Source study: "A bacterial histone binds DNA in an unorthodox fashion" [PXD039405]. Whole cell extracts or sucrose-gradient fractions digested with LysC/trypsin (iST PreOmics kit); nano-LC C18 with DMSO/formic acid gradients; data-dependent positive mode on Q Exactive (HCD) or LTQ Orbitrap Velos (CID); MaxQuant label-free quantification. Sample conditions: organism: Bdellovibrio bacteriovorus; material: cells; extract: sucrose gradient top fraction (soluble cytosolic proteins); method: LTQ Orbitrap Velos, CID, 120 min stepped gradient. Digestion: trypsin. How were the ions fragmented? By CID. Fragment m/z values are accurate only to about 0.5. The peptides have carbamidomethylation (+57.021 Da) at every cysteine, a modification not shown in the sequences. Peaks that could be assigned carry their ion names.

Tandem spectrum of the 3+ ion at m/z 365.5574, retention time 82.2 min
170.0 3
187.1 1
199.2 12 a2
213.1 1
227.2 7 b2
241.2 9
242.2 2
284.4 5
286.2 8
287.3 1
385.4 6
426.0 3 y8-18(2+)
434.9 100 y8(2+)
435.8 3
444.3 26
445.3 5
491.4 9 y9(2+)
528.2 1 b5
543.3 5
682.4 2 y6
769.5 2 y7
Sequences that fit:
1. IIVSDLHLGK (99%)
Elemental formula: C50H87N13O14
Calculated mass: 1093.6495 Da
Precursor mass error: +0.8 ppm
Share of listed intensity explained: 65%
Cleavages seen: 5 of 9
Protein's organism: Bdellovibrio bacteriovorus
Neutral mass: 1093.650 Da